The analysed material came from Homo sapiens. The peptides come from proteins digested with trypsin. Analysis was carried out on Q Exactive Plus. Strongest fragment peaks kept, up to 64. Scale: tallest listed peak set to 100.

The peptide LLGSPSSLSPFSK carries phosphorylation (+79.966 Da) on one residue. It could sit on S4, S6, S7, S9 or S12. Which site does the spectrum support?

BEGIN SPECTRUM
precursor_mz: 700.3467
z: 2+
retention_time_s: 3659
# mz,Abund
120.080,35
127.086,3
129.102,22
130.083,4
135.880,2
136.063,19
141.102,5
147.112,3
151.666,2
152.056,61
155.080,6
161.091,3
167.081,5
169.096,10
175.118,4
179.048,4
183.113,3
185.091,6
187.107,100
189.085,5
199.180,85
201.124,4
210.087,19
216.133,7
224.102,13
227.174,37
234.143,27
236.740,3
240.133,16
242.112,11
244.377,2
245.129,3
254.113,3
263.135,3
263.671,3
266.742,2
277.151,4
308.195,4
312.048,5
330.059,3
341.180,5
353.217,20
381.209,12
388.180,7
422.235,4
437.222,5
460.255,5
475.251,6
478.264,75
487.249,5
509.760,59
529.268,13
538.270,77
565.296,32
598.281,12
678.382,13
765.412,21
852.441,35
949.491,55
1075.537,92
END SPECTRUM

The modification is placed on S4, which gives LLGS(+79.97)PSSLSPFSK. Looking at y9++ at 475.251, y8+ at 852.441 and y9+ at 949.491, the match is with S4, not with S6. Ion evidence (y7+ at 765.412, y8+ at 852.441 and y9+ at 949.491) fits S4, not S7. The ions y5+ at 565.296, y8+ at 852.441 and y9+ at 949.491 fit S4 and not S9.

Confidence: 99%
Identified fragments: y11-H3PO4+ 1075.537, a2+ 199.180, y11-H3PO4++ 538.270, y4+ 478.264, y10-H3PO4++ 509.760, y9+ 949.491, b2+ 227.174, y8+ 852.441, Imm-F 120.080, y5+ 565.296, y2+ 234.143, y1-H2O+ 129.102, y7+ 765.412, b4-H3PO4+ 353.217, y6+ 678.382, y3+ 381.209, y2-H2O+ 216.133, y9++ 475.251, int(PS) 185.091, y4-H2O+ 460.255, int(PS-H2O) 167.081, int(SL) 201.124, int(PF) 245.129, y1+ 147.112, int(SL-H2O) 183.113